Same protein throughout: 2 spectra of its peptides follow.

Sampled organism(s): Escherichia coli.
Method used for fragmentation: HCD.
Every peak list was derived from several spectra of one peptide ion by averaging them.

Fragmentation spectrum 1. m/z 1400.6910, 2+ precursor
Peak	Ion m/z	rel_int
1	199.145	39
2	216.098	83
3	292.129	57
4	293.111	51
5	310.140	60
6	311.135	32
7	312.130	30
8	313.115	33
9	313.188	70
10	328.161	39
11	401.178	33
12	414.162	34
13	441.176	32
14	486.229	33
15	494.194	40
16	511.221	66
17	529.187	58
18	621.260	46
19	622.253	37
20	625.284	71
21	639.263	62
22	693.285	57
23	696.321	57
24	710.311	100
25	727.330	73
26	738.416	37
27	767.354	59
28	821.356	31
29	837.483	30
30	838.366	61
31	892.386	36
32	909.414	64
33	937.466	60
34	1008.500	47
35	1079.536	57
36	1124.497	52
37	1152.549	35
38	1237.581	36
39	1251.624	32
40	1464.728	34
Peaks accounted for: 310.140: y2 | 511.221: y4 | 710.311: y6 | 838.366: y7 | 909.414: y8 | 1124.497: y10 | 1237.581: y11 | 199.145: b2 | 313.188: b3 | 727.330: b7 | 937.466: b9 | 1008.500: b10 | 1079.536: b11 | 1464.728: b15 | 292.129: y2-H2O | 293.111: y2-NH3 | 494.194: y4-NH3 | 621.260: y5-H2O | 622.253: y5-NH3 | 693.285: y6-NH3 | 892.386: y8-NH3 | 216.098: SQ internal | 328.161: QAQ internal | 401.178: AQNS internal | 414.162: NPSD internal | 625.284: PSDDPI internal
Candidates:
1. VVNPSDDPIAASQAVVLSQAQAQNSQY (very high)

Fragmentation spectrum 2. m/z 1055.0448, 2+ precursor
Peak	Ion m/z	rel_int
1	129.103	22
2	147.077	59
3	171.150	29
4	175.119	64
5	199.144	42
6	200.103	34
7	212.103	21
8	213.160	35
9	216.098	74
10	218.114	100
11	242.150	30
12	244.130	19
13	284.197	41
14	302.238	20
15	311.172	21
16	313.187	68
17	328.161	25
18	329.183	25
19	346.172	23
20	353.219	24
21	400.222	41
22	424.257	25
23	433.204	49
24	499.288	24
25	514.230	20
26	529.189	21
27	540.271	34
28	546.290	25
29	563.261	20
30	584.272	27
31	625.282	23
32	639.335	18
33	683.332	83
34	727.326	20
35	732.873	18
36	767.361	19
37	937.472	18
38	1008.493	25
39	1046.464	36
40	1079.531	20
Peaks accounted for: 147.077: y1 | 218.114: y2 | 346.172: y3 | 433.204: y4 | 546.290: y5 | 199.144: b2 | 313.187: b3 | 727.326: b7 | 937.472: b9 | 1008.493: b10 | 1079.531: b11 | 200.103: y2-H2O | 328.161: y3-H2O | 171.150: a2 | 311.172: VNP internal | 329.183: LSQ internal | 353.219: PIAA internal | 400.222: LSQA internal | 625.282: PSDDPI internal
Candidates:
1. VVNPSDDPIAASQAVVLSQAQ (very high)

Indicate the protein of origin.
Flagellar hook-associated protein 3 (flgL, P29744).

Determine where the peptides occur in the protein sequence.
VVNPSDDPIAASQAVVLSQAQ (36-56), VVNPSDDPIAASQAVVLSQAQAQNSQY (36-62).

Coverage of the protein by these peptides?
A total of 27 of 317 residues (9%).